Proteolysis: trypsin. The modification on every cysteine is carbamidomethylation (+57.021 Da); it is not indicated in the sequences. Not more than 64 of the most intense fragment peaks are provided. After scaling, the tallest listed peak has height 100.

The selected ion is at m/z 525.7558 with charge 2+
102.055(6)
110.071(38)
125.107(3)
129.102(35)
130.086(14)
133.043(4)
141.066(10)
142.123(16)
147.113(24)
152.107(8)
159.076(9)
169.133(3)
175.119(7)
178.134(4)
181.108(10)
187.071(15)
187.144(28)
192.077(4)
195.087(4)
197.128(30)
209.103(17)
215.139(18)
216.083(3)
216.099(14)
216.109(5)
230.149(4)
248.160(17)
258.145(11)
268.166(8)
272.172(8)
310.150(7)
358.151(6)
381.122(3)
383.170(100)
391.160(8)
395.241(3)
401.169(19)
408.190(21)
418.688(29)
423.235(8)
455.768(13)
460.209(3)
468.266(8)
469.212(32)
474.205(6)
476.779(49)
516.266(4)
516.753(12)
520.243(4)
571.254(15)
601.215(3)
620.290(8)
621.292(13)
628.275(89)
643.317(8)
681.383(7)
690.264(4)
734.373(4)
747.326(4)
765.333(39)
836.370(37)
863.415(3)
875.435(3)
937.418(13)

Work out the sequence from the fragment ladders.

The neutral mass calculated from the precursor m/z 525.7558 and charge 2+ is 1049.497 Da.

y series from the C-terminal end, starting value H2O + H+ (19.018):
y1 147.113: +128.095 = K
y2 248.160: +101.047 = T
y3 408.190: +160.030 = C(+57.02)
y4 571.254: +163.064 = Y
y5 628.275: +57.021 = G
y6 765.333: +137.058 = H
y7 836.370: +71.037 = A
y8 937.418: +101.048 = T
Step from the last y ion to MH+: 113.09 = L/I

b series | from N-terminus | start H+ (1.007):
b2 215.139: +214.132 = perhaps L/I + T (order unknown)
b4 423.235: +208.096 = perhaps A + H (order unknown)
b6 643.317: +220.082 = perhaps G + Y (order unknown)
From the last b ion to the whole peptide (MH+ - H2O): 389.18 = residues not identified by this step

The match is LTAHGYCTK (calculated mass 1049.496 Da). Caveat: nothing in these steps tells L from I.

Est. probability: 0.99
Peak identities: 110.071 = H immonium, 129.102 = y1-H2O, 130.086 = y1-NH3, 133.043 = C(cam) immonium, 147.113 = y1, 181.108 = internal AH-CO, 187.144 = a2, 195.087 = internal HG, 197.128 = b2-H2O, 209.103 = internal AH, 215.139 = b2, 230.149 = y2-H2O, 248.160 = y2, 268.166 = b3-H2O, 310.150 = internal TAH, 358.151 = internal HGY, 381.122 = internal GYC, 383.170 = y6^2, 391.160 = y3-NH3, 395.241 = a4, 408.190 = y3, 418.688 = y7^2, 423.235 = b4, 460.209 = y8-H2O^2, 469.212 = y8^2, 516.753 = precursor-H2O^2, 571.254 = y4, 628.275 = y5, 643.317 = b6, 747.326 = y6-H2O, 765.333 = y6, 836.370 = y7, 937.418 = y8